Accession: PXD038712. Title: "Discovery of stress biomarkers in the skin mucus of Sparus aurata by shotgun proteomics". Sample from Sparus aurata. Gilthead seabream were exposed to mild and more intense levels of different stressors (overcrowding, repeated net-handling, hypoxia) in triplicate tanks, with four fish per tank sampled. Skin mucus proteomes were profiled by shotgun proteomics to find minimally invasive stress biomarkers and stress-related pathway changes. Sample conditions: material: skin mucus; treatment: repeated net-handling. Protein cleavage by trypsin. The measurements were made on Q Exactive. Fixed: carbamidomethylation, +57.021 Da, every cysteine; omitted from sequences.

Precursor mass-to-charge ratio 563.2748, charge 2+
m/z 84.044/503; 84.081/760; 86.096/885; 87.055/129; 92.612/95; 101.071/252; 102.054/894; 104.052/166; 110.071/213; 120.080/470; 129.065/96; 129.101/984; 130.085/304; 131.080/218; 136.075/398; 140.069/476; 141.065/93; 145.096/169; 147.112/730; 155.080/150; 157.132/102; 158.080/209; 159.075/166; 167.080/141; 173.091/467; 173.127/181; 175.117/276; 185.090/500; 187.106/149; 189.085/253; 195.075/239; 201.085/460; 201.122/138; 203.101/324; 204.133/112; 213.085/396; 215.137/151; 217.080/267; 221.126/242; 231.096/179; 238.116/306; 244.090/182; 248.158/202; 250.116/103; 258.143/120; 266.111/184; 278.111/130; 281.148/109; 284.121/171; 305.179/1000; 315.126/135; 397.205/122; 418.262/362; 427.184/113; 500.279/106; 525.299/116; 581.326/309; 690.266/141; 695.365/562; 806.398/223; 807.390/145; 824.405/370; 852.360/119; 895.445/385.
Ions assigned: Imm-E-H2O 84.044; Imm-K-NH3 84.081; Imm-L/I 86.096; Imm-N 87.055; a1 102.054; y1-H2O 129.101; y1-NH3 130.085; int GT-CO 131.080; Imm-Y 136.075; int GT-H2O 141.065; int TA-CO 145.096; y1 147.112; int TA-H2O 155.080; int GT 159.075; int TA 173.091; int AE 201.085; a2 203.101; b2-H2O 213.085; b2 231.096; int EN 244.090; y2 248.158; int NY-CO 250.116; int NY 278.111; b3-H2O 284.121; y3 305.179; int AEN 315.126; y4 418.262; y5 581.326; b6-H2O 690.266; y6 695.365; y7-H2O 806.398; y7 824.405; y8 895.445
Assignment: ETAENYLGTK 0.99
Formula: C48H76N12O19; Calculated monoisotopic mass: 1124.5350 Da; Precursor error: +0.1 ppm; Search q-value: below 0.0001